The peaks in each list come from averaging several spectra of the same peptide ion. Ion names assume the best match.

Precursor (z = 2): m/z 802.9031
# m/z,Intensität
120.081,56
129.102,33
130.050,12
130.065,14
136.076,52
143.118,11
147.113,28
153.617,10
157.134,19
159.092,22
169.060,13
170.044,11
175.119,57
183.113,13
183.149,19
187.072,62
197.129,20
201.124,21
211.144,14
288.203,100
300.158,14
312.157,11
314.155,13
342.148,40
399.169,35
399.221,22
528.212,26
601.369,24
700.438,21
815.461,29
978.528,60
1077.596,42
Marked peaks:
136.076: Imm-Y
169.060: int(GE-H2O)
175.119: y1
187.072: int(GE)
288.203: y2
314.155: a3
342.148: b3
399.169: b4
528.212: b5
601.369: y5
700.438: y6
815.461: y7
978.528: y8
1077.596: y9
First choice: C[+39.9949]VVGEVYDVVVDIR [secure]
Modified residues: cyclised carbamidomethylation on C1
Calculated mass: 1603.7916 Da
Cleavages seen: 9 of 13

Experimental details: The material is from Escherichia coli. MS2 fragmentation method: HCD.